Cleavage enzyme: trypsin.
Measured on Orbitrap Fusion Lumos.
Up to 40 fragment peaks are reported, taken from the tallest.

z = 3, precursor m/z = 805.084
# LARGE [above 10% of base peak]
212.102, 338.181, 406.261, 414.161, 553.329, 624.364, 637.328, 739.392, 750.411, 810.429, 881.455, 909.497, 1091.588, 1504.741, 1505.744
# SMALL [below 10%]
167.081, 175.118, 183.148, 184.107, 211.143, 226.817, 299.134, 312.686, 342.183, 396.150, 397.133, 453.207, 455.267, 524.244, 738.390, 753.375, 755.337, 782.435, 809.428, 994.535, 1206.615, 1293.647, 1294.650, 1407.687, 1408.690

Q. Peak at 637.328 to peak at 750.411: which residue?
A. Between the peaks lies a gap of 113.083, matching leucine or isoleucine (L/I), for which the residue mass is 113.084.

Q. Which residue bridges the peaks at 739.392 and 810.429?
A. With a residue mass of 71.037, alanine (A) matches the gap of 71.037.

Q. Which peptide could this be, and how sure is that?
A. [+304.2071]-TFADAVPNSDPLMILADYR
Chance of being right: 99%

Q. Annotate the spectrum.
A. 175.118 -> y1, 183.148 -> PL-CO internal, 184.107 -> PN-CO internal, 211.143 -> PL internal, 212.102 -> PN internal, 299.134 -> PNS internal, 338.181 -> y2, 342.183 -> PLM internal, 406.261 -> b1, 414.161 -> PNSD internal, 453.207 -> y3, 455.267 -> PLMI internal, 524.244 -> y4, 553.329 -> b2, 624.364 -> b3, 637.328 -> y5, 739.392 -> b4, 750.411 -> y6, 782.435 -> a5, 810.429 -> b5, 881.455 -> y7, 909.497 -> b6, 994.535 -> y8, 1091.588 -> y9, 1206.615 -> y10, 1293.647 -> y11, 1294.650 -> y11 iso1, 1407.687 -> y12, 1408.690 -> y12 iso1, 1504.741 -> y13, 1505.744 -> y13 iso1

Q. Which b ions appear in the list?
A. b1, b2, b3, b4, b5 and b6.

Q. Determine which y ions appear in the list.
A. y1, y2, y3, y4, y5, y6, y7, y8, y9, y10, y11, y12 and y13.

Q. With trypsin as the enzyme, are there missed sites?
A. Missed cleavages: none.